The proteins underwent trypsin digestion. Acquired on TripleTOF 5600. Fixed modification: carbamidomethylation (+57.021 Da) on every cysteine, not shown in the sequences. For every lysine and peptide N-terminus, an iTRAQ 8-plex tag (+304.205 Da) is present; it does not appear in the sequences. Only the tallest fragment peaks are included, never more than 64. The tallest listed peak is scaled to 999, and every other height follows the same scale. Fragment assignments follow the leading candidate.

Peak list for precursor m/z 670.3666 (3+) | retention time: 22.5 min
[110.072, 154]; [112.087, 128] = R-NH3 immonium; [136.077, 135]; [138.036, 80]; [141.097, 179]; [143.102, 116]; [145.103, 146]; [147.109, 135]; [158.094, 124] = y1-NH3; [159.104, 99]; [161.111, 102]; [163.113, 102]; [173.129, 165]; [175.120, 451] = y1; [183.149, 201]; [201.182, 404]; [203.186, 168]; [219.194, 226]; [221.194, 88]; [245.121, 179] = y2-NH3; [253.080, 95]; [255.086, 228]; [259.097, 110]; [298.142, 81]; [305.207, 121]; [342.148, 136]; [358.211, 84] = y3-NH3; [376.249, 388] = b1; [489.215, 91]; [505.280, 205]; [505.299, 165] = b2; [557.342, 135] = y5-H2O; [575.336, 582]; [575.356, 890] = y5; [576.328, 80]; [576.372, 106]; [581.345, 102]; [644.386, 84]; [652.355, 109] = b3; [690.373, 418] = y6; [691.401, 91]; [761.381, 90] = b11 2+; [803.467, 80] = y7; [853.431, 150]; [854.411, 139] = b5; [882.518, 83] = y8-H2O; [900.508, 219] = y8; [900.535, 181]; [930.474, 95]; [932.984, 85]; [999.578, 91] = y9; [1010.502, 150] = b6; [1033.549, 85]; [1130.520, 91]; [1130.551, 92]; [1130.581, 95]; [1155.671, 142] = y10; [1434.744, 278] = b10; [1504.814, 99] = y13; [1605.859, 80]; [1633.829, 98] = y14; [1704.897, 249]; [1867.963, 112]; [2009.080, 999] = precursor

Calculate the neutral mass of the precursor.
2008.078 Da, i.e. (m/z − 1.00728) × 3.

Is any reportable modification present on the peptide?
Yes. Modification list: deamidation on N10.

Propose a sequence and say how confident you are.
* AEFSDRVPIN[Deamidated]SIISR: 99%